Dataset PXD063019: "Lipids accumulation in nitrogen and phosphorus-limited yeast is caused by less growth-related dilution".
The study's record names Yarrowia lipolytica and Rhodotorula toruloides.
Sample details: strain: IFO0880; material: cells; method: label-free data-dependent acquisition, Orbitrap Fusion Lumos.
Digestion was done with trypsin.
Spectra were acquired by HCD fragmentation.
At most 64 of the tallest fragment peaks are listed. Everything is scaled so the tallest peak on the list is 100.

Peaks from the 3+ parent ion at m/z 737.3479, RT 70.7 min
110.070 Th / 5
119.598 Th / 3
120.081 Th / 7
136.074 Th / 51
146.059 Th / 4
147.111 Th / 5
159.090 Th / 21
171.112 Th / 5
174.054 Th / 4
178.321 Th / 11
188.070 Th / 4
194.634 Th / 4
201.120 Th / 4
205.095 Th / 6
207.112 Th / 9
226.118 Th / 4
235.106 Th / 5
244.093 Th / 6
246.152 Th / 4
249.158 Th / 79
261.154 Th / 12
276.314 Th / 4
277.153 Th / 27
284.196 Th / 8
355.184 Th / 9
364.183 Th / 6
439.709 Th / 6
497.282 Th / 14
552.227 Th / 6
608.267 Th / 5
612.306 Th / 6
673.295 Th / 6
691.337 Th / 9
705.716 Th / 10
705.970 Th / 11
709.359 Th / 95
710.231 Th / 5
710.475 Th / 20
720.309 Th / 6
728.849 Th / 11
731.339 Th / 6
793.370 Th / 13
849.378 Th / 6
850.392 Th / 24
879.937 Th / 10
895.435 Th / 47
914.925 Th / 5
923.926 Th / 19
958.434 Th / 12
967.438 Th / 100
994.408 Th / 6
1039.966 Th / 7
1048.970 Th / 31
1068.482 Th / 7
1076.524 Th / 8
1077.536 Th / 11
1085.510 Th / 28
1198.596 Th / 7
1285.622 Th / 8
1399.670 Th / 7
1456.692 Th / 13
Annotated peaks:
ion	m/z
y1	147.111
y2	261.154
y4	497.282
y5	612.306
y6	709.359
y6(2+)	355.184
y7	895.435
y8	1085.510
y9	1198.596
y10	1285.622
y11	1399.670
y12	1456.692
y12(2+)	728.849
y13(2+)	793.370
y14(2+)	850.392
y15(2+)	923.926
y16(2+)	967.438
y17(2+)	1048.970
b2	277.153
b3	364.183
y7-NH3(2+)	439.709
y8-NH3	1068.482
y11-H2O(2+)	691.337
y15-H2O(2+)	914.925
y16-H2O(2+)	958.434
y17-H2O(2+)	1039.966
b5-NH3	608.267
a2	249.158
p-H2O(3+)	731.339
int(SL)	201.120
int(SF-CO)	207.112
int(SF)	235.106
int(NE)	244.093
imm. H	110.070
imm. F	120.081
imm. Y	136.074
imm. W	159.090
Candidate: IYSFNEGNSLW[+3.9949]WPDHVNK [0.90]
PTMs: oxidation to kynurenine on W11
Mass error: -0.5 ppm
Matched intensity: 81%
Backbone bonds with an ion: 16 of 17
Neutral mass: 2209.022 Da